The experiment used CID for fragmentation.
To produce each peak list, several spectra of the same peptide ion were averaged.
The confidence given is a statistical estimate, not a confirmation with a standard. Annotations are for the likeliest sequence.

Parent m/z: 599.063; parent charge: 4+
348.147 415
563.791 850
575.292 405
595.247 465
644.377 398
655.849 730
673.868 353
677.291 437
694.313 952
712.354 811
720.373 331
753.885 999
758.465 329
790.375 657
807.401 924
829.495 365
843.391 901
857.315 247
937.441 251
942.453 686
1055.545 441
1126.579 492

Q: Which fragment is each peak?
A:
mz,ion
575.29,y5
712.35,y6
843.39,y7
942.45,y8
1055.55,y9
1126.58,y10
563.79,y10 2+
655.85,y12 2+
720.37,y13 2+
595.25,b6
694.31,b7
807.40,b8
677.29,b7-NH3
790.38,b8-NH3
937.44,b9-NH3
348.15,int(FEA)

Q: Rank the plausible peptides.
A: NNASHAVLFEALALVMHLDAEK
Confidence in the match: 0.99

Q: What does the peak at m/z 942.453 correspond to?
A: The peak at m/z 942.453 is y8: the last 8 residues (VMHLDAEK), charge 1+.